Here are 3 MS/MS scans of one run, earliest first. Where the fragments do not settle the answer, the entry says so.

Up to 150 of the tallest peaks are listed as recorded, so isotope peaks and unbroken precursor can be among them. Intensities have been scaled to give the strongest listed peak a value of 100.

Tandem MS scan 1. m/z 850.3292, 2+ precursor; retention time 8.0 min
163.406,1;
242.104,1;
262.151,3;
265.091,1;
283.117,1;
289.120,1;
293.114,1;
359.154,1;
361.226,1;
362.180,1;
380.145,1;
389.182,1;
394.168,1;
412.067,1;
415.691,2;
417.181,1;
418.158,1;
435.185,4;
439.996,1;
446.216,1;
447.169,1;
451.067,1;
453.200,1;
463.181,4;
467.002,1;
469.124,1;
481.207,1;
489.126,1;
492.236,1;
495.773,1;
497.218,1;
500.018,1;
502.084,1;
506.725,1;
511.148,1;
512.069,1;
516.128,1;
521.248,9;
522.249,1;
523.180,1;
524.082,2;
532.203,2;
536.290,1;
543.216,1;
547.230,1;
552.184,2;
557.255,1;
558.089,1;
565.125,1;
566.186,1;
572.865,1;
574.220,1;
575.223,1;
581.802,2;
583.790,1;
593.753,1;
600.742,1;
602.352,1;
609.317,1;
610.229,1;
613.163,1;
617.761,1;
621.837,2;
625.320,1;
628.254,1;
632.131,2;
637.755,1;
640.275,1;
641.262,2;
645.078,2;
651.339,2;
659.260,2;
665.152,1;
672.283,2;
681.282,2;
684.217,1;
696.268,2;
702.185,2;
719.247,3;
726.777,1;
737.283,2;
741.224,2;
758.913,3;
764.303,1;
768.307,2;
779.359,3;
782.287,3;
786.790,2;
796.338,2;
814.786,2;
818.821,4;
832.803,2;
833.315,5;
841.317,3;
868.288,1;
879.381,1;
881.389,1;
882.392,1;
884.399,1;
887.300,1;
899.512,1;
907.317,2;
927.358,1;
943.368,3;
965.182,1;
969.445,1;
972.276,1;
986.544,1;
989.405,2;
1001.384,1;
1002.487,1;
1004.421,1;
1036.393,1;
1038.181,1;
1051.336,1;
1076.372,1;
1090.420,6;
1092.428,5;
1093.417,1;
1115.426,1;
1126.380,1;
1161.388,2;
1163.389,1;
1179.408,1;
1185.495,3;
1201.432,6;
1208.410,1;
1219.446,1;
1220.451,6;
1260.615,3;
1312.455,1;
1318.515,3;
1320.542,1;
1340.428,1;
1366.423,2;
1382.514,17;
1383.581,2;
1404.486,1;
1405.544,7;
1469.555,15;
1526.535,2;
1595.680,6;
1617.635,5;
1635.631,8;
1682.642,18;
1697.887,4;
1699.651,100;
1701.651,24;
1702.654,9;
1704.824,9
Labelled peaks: 262.151 [y2]; 361.226 [y3]; 521.248 [y4]; 796.338 [y6]; 1090.420 [y8]; 1219.446 [y9]; 1382.514 [y10]; 1469.555 [y11]; 610.229 [b5]; 1051.336 [b8]; 1179.408 [b9]; 1201.432 [y9-H2O]; 1318.515 [y10-CH4SO]; 1405.544 [y11-CH4SO]; 726.777 [y11-NH3^2]; 463.181 [b4-H2O]; 1161.388 [b9-H2O]; 841.317 [prec-H2O^2]; 522.249 [y4 iso1]
Best hit: ETSYEMM[Dioxidation]M[Oxidation]QC[Carbamidomethyl]VSR [0.35] or ETSYEM[Oxidation]M[Dioxidation]MQC[Carbamidomethyl]VSR [0.35] or ETSYEM[Oxidation]MM[Dioxidation]QC[Carbamidomethyl]VSR [0.15]

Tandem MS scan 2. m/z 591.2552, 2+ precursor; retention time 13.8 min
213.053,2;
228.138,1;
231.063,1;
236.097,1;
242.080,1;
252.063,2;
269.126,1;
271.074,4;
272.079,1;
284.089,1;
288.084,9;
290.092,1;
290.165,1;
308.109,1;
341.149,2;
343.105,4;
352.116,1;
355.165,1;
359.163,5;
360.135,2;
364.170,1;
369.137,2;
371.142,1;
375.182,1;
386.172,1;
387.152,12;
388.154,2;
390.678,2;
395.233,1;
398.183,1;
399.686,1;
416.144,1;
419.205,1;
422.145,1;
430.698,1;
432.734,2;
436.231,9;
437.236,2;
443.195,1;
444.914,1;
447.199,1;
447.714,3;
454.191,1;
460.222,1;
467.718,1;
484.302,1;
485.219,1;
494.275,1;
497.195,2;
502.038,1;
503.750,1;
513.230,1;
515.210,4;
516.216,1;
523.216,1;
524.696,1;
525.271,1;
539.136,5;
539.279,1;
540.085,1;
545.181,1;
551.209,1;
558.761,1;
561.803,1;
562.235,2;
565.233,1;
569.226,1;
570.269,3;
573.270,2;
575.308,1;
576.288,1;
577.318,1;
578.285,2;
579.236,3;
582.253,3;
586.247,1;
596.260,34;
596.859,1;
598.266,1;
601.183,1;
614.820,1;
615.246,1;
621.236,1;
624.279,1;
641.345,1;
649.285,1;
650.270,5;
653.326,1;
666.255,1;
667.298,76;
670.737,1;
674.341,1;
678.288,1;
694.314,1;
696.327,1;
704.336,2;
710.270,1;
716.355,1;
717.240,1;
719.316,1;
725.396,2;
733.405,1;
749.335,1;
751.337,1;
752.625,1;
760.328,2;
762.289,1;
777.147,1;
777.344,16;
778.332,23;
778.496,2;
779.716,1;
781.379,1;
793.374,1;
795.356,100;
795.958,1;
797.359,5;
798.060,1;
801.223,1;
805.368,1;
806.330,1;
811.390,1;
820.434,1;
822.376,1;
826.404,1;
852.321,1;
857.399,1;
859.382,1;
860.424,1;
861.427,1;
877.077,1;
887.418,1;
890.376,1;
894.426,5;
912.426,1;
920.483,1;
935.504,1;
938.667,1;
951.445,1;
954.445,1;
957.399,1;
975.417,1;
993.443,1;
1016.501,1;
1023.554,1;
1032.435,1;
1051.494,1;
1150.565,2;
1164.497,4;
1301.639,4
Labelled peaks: 436.231 [y3]; 596.260 [y4]; 667.298 [y5]; 795.356 [y6]; 398.183 [y6^2]; 894.426 [y7]; 447.714 [y7^2]; 951.445 [y8]; 231.063 [b2]; 288.084 [b3]; 387.152 [b4]; 515.210 [b5]; 586.247 [b6]; 419.205 [y3-NH3]; 579.236 [y4-NH3]; 650.270 [y5-NH3]; 778.332 [y6-NH3]; 467.718 [y8-NH3^2]; 213.053 [b2-H2O]; 369.137 [b4-H2O]; 497.195 [b5-H2O]; 569.226 [b6-NH3]; 582.253 [prec-H2O^2]; 308.109 [internal C[Carbamidomethyl]F]; 360.135 [internal QAC[Carbamidomethyl]]; 388.154 [b4 iso1]; 437.236 [y3 iso1]; 516.216 [b5 iso1]
Best hit: [Formyl]-DSGVQAC[Carbamidomethyl]FNR [0.85]
Residues the ladder does not order: D1-S2, F8-R10

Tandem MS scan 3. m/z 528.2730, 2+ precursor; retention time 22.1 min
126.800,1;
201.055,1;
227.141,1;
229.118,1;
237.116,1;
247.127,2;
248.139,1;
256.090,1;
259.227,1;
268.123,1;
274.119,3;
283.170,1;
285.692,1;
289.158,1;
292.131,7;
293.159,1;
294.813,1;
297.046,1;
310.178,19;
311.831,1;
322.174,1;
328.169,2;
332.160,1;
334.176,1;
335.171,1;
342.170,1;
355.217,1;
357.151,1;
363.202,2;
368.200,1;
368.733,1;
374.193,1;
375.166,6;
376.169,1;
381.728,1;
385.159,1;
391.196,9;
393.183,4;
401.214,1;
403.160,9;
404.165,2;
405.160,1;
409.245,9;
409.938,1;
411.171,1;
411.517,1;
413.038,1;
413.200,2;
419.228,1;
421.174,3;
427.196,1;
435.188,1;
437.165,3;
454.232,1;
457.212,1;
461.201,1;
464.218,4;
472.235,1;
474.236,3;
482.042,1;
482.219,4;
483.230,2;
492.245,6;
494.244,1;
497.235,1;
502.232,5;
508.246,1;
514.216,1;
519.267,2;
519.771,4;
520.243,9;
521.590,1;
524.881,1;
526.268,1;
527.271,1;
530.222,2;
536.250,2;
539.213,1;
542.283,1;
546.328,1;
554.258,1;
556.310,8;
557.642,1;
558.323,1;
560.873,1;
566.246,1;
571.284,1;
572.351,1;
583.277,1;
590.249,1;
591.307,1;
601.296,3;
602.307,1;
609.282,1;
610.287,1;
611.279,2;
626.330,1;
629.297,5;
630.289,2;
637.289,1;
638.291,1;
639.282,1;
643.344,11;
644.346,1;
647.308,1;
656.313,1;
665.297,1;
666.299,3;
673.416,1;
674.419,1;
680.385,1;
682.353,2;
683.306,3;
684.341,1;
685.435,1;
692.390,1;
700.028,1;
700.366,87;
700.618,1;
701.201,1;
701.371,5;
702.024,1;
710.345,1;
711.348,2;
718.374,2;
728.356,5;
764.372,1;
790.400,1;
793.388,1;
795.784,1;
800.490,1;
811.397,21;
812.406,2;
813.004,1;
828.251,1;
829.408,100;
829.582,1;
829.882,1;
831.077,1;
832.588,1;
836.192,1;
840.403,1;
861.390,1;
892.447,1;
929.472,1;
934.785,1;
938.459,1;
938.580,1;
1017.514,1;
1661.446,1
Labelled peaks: 310.178 [y2]; 409.245 [y3]; 556.310 [y4]; 643.344 [y5]; 322.174 [y5^2]; 700.366 [y6]; 829.408 [y7]; 227.141 [b2]; 413.200 [b4]; 647.308 [b6]; 626.330 [y5-NH3]; 682.353 [y6-H2O]; 342.170 [y6-NH3^2]; 811.397 [y7-H2O]; 482.219 [b5-H2O]; 629.297 [b6-H2O]; 728.356 [b7-H2O]; 519.267 [prec-H2O^2]; 519.771 [prec-NH3^2]; 229.118 [internal VE]; 274.119 [internal GSF-H2O]; 292.131 [internal GSF]; 334.176 [internal SFV]; 391.196 [internal GSFV]; 421.174 [internal EGSF]; 644.346 [y5 iso1]; 701.371 [y6 iso1]; 812.406 [y7-H2O iso1]
Best hit: [Formyl]-VVEGSFVYK [0.85]
Residues the ladder does not order: V1-V2, Y8-K9

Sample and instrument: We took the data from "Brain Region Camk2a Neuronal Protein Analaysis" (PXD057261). The sample is from Mus musculus. Experimental condition: extract: BONCAT-labelled protein enrichment (DBCO beads). The digest was prepared with trypsin. Analysis was carried out on timsTOF Pro.